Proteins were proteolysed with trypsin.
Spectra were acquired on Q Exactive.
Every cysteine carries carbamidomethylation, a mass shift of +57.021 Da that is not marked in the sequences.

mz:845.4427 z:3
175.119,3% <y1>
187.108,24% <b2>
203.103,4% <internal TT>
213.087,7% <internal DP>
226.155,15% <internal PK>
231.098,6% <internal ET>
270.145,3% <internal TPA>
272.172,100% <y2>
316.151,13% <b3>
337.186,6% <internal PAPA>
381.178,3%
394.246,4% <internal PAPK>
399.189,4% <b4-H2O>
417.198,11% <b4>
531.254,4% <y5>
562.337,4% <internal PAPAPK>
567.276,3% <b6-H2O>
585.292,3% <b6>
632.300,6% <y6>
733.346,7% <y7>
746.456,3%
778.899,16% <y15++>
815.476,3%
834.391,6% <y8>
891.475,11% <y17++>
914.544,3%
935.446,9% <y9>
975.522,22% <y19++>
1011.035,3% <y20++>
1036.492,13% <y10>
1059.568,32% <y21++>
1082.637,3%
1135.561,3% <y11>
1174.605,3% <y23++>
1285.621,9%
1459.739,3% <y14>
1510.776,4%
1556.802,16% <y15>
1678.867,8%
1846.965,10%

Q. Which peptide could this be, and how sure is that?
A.
* SVETPAPAPKPPQVVTTTTTGSDPR [99%]

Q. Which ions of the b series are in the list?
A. b2, b3, b4 and b6.

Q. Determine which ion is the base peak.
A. At m/z 272.172 the ion is y2, which denotes the last 2 residues (PR), charge 1+.